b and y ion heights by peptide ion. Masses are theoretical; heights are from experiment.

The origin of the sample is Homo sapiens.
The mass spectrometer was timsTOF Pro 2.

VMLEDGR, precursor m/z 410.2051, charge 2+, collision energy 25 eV
231.1162	12	b2
232.1404	6	y2
347.1674	25	y3
476.2100	38	y4
589.2940	100	y5
720.3345	43	y6

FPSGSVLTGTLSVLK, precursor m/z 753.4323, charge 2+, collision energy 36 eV
245.1284	66	b2
260.1969	20	y2
332.1605	98	b3
359.2653	65	y3
389.1819	47	b4
446.2973	58	y4
476.2140	49	b5
559.3813	19	y5
575.2824	100	b6
660.4291	31	y6
688.3665	19	b7
717.4505	30	y7
789.4141	24	b8
818.4982	51	y8
846.4356	24	b9
931.5823	56	y9
947.4833	27	b10
1030.6506	39	y10
1117.6827	23	y11
1174.7042	42	y12
1246.6677	13	b13
1261.7362	29	y13
1358.7889	19	y14

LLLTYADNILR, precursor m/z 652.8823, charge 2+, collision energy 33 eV
227.1754	37	b2
288.2030	28	y2
340.2595	29	b3
441.3072	23	b4
515.3300	40	y4
604.3705	41	b5
630.3569	38	y5
675.4076	4	b6
701.3940	38	y6
864.4574	100	y7
965.5051	81	y8
1017.5615	4	b9
1078.5891	52	y9

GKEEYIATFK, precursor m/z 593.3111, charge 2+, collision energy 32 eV
395.2289	24	y3
444.2089	55	b4
466.2660	60	y4
579.3501	50	y5
607.2722	60	b5
720.3563	77	b6
742.4134	23	y6
791.3934	22	b7
871.4560	82	y7
892.4411	46	b8
1000.4986	100	y8
1039.5095	60	b9

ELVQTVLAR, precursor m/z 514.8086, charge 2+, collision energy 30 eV
243.1339	14	b2
246.1561	16	y2
342.2024	9	b3
359.2401	10	y3
458.3085	11	y4
470.2609	7	b4
559.3562	100	y5
571.3086	2	b5
670.3770	25	b6
687.4148	87	y6
783.4611	7	b7
786.4832	24	y7
899.5673	4	y8

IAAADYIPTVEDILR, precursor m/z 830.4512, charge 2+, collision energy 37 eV
256.1656	16	b3
327.2027	7	b4
442.2296	22	b5
516.3140	19	y4
605.2930	65	b6
645.3566	16	y5
718.3770	43	b7
744.4250	7	y6
815.4298	11	b8
845.4727	18	y7
916.4775	3	b9
942.5255	100	y8
1015.5459	13	b10
1055.6095	31	y9
1218.6729	19	y10
1259.6154	9	b12
1333.6998	11	y11
1404.7369	12	y12
1475.7740	11	y13

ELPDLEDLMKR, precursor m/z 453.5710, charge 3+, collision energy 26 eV
434.2544	64	y3
452.7497	100	y7^2+
510.2632	75	y8^2+
547.3384	55	y4
558.7896	95	y9^2+
568.2977	64	b5
662.3654	41	y5
791.4080	66	y6
904.4921	78	y7
1019.5190	44	y8

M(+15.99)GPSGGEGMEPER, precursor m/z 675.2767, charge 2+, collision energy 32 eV
302.1169	12	b3
389.1489	28	b4
401.2143	100	y3
446.1704	32	b5
503.1919	25	b6
530.2569	30	y4
632.2344	51	b7
661.2974	18	y5
689.2559	22	b8
718.3188	83	y6
820.2964	34	b9
847.3615	25	y7
904.3829	25	y8
949.3390	42	b10
961.4044	13	y9
1048.4364	29	y10
1145.4891	23	y11
1175.4343	10	b12
1202.5106	5	y12